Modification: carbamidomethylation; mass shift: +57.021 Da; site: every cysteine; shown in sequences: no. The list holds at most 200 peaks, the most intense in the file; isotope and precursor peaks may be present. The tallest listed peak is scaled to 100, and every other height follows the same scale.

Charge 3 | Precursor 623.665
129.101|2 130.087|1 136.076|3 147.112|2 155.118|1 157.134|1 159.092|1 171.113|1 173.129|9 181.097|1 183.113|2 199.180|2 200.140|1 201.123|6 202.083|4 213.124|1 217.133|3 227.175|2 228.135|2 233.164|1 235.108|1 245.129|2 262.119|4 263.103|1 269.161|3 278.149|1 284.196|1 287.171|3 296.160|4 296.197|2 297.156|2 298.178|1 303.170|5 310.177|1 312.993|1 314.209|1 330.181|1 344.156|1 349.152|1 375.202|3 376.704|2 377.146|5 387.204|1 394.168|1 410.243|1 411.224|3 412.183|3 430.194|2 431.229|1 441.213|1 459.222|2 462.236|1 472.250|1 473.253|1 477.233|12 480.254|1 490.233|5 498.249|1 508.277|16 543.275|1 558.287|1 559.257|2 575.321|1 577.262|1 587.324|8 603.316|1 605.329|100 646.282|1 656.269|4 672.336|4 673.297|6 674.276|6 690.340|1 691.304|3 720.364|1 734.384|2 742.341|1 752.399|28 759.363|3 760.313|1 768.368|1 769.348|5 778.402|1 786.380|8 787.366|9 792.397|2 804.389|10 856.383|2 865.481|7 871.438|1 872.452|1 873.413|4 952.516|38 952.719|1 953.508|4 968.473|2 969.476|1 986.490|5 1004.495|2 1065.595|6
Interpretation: GGSLDFNLISLFPPTYK
Estimated confidence: secure
Mods: none
Chemical formula: C89H133N19O25
Calculated mass: 1867.9720 Da
Share of listed intensity explained: 79%
Bonds covered: 13 of 16
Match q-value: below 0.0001
From protein: non-reducing end alpha-L-arabinofuranosidase (SMACR_03542, A0A8S9A4T6)
Residues the ladder does not order: G1-S3, L4-D5
Fragment annotation:
129.101	y1-H2O
130.087	y1-NH3
136.076	imm. Y
147.112	y1
173.129	SL-CO internal
183.113	SL-H2O internal
199.180	LI-CO internal
200.140	NL-CO internal
201.123	SL internal
202.083	b3
217.133	FP-CO internal
227.175	LI internal
228.135	NL internal
235.108	DF-CO internal
245.129	FP internal
262.119	FN internal
263.103	DF internal
278.149	PPT-H2O internal
296.160	PPT internal
296.197	LIS-H2O internal
297.156	b4-H2O
303.170	y5(2+)
310.177	y2
314.209	LIS internal
375.202	FNL internal
376.704	y6(2+)
377.146	DFN internal
411.224	y3
412.183	b5-H2O
430.194	b5
459.222	PPTY internal
490.233	LDFN internal
508.277	y4
559.257	b6-H2O
577.262	b6
587.324	y5-H2O
605.329	y5
673.297	b7-H2O
674.276	b7-NH3
691.304	b7
734.384	y6-H2O
752.399	y6
786.380	b8-H2O
787.366	b8-NH3
804.389	b8
865.481	y7
952.516	y8
986.490	b10-H2O
1065.595	y9

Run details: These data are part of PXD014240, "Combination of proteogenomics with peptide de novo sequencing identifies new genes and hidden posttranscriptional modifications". Sample organism: Sordaria macrospora. The sample: strain: R19027 (wild type); genotype: wild type; genome: PRJNA391581; material: mycelium; time: 7 days; medium: BMM liquid medium; method: trypsin digestion, pH 8. Digested with trypsin.